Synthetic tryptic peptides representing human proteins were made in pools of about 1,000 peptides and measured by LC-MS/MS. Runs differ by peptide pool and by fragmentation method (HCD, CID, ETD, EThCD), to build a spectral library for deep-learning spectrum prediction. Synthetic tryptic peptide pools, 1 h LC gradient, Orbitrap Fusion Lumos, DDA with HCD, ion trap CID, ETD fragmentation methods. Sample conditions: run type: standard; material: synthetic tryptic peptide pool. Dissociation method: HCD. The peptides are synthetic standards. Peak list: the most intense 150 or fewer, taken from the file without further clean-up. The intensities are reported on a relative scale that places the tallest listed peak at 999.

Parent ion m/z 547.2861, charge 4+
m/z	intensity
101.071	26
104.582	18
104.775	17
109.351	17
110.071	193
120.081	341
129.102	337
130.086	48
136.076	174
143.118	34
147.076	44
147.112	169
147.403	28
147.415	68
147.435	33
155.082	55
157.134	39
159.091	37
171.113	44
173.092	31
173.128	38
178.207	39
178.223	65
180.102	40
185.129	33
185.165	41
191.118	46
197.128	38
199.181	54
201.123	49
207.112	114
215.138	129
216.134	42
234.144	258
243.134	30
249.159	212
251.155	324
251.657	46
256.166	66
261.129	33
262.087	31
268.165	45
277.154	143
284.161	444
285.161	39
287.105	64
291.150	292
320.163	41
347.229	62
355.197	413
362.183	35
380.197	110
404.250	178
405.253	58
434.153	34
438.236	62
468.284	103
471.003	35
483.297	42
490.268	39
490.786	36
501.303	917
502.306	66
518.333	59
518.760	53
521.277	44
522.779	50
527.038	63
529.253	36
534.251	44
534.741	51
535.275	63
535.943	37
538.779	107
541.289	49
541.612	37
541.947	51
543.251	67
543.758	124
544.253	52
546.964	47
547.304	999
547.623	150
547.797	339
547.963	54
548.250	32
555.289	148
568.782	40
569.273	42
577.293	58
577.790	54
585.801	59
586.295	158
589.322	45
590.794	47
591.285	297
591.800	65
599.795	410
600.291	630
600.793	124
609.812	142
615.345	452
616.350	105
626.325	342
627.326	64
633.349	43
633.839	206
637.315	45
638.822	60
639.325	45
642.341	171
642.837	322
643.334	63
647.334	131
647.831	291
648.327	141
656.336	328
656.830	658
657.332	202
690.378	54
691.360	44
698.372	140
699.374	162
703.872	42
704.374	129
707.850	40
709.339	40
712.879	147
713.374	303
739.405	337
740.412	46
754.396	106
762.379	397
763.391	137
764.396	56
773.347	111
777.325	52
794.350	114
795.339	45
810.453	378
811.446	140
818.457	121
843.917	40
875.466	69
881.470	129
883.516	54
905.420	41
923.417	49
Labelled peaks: y1 +K 147.112, y2 +S 234.144, y3 +I 347.229, y4 +G 404.250, y5 +P 501.303, y5++ 251.155, y6 +N 615.345, y7 +M[+15.9949] 762.379, y8 +I 875.466, y8++ 438.236, b2 +EL 243.134, b3 +H 380.197, b7 794.350, b9++ +KY 543.251, b10++ +L 599.795, b11++ +I 656.336, b12++ +I 712.879, y1-H2O 129.102, y1-NH3 130.086, y2-H2O 216.134, y5-H2O 483.297, y7-CH4SO 698.372, b3-H2O 362.183, b9-H2O++ 534.251, b9-NH3++ 534.741, b10-H2O++ 590.794, b10-NH3++ 591.285, b11-H2O++ 647.334, b12-H2O++ 703.872, a2 215.138, internal-PGI 268.165, internal-PGIS 355.197, internal-KYL 405.253, internal-KYLI 518.333, imm. Q 101.071, imm. H 110.071, imm. Y 136.076, y5++ iso1 251.657, y5 iso1 502.306, y6 iso1 616.350, y7 iso1 763.391, y7 iso2 764.396, b7 iso1 795.339
Peptide: ELHDNGQKYLIIM[+15.9949]NPGISK, confident
Modifications: oxidation on M13
Chemical formula: C96H156N26O30S
Calculated monoisotopic mass: 2185.1201 Da
Precursor mass error: -2.2 ppm
Intensity explained: 37%
Observed mass: 2185.115 Da